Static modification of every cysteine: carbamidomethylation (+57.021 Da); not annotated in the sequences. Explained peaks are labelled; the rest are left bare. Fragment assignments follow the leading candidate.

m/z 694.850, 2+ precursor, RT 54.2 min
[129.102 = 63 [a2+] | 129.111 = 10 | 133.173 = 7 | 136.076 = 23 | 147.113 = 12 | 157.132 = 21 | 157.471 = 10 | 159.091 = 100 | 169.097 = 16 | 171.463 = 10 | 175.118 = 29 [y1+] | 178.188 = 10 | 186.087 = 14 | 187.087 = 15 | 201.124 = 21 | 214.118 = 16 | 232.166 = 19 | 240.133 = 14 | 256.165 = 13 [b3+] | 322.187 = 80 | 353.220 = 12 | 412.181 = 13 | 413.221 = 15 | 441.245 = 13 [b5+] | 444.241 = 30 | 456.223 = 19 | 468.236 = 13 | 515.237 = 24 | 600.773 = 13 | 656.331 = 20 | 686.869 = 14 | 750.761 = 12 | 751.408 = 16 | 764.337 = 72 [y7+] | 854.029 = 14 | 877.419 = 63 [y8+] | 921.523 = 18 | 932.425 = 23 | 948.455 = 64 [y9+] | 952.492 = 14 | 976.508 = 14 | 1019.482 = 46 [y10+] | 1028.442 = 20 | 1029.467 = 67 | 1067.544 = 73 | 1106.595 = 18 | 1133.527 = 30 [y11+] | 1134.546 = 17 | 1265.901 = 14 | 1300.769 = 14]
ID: GVVNAALGQEMGSR (90%)
PTMs: none | Formula: C56H97N19O20S | Bonds covered: 6 of 13 | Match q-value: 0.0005 | Protein match: Intraflagellar transport protein 56 (IFT56, A0AVF1) | Location: 323-336 | Protein's organism: Homo sapiens | Order taken from the database: G1-V3, G8-S13

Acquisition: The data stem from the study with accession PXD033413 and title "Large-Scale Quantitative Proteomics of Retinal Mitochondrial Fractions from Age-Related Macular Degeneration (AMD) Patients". Sample organism: Homo sapiens. Sample details: material: retinal pigment epithelium, organelle-enriched fraction; clinical group: early AMD (Minnesota Grading System stage 2). Proteins were subjected to digestion with trypsin. Source instrument: Orbitrap Fusion Lumos.